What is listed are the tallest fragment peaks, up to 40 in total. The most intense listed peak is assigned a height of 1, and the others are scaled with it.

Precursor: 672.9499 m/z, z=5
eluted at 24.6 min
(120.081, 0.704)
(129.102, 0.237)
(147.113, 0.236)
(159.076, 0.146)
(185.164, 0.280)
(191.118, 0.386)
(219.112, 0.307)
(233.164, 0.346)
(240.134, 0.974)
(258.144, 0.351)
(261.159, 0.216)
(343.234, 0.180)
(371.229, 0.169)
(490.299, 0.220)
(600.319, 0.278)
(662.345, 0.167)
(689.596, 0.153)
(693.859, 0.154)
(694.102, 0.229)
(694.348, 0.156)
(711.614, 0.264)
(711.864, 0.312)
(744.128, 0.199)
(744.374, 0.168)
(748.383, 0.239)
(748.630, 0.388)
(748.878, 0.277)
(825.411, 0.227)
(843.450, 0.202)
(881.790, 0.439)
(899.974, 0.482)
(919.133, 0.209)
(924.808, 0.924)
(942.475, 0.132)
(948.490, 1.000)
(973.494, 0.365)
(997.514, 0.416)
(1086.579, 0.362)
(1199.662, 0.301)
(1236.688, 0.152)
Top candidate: ASVIFAEDTSRLNGTPDNHVLAVKYGDKGASK, probability 0.90
Chemical formula: C146H234N42O49 | Theoretical neutral mass: 3359.7110 Da | Precursor mass error: +0.6 ppm | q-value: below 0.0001 | Observed mass: 3359.713 Da | Order not shown by the fragments: A1-S2, T9-T15, P16-V20, L21-K24, G26-D27, K28-S31
Ions assigned:
147.11,y1
490.30,y5
662.35,y7
825.41,y8
1236.69,y12
899.97,y17^2+
600.32,y17^3+
843.45,y24^3+
881.79,y25^3+
924.81,y26^3+
948.49,y27^3+
997.51,y28^3+
159.08,b2
258.14,b3
371.23,b4
129.10,y1-H2O
240.13,b3-H2O
693.86,b13-H2O^2+
694.35,b13-NH3^2+
343.23,a4
191.12,internal FA-CO
219.11,internal FA
233.16,internal IF-CO
261.16,internal IF
120.08,immonium F

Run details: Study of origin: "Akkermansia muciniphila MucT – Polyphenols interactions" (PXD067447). Species of origin: Akkermansia muciniphila ATCC BAA-835. Recorded for this sample: strain: MucT (ATCC BAA-835); material: cells; medium: basal medium; treatment: vehicle control; time: 21 h. Digestion was done with trypsin. MS2 spectra: HCD, acquired on Orbitrap Exploris 480.